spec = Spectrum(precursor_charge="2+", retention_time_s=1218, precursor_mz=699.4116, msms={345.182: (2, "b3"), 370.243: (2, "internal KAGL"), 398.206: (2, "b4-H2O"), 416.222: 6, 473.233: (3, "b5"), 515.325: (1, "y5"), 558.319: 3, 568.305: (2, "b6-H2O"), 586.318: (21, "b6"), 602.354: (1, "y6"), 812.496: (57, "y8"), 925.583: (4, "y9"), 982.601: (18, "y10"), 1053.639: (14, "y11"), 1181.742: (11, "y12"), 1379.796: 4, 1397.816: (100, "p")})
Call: TDKAGLPLSVAIGR, probability 0.99
Chemical formula: C61H108N18O19 | Calculated monoisotopic mass: 1396.8038 Da | Precursor mass error: +3.5 ppm | Share of listed intensity explained: 95% | Bonds covered: 7 of 13 | Source protein: glucan 1,4-alpha-glucosidase (P43SY_011123, A0AAD5Q4I3) | Position in protein: 233-246

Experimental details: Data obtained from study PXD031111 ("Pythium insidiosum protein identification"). The sample under study is from Pythium sp. PV So7. Sample conditions: strain: Pi-S; material: cell-free culture filtrate; medium: Sabouraud dextrose broth; time: 7 days; treatment: 37 °C (body temperature). Enzymatic digestion was performed using trypsin. Instrument used: Bruker Daltonics micrOTOF series.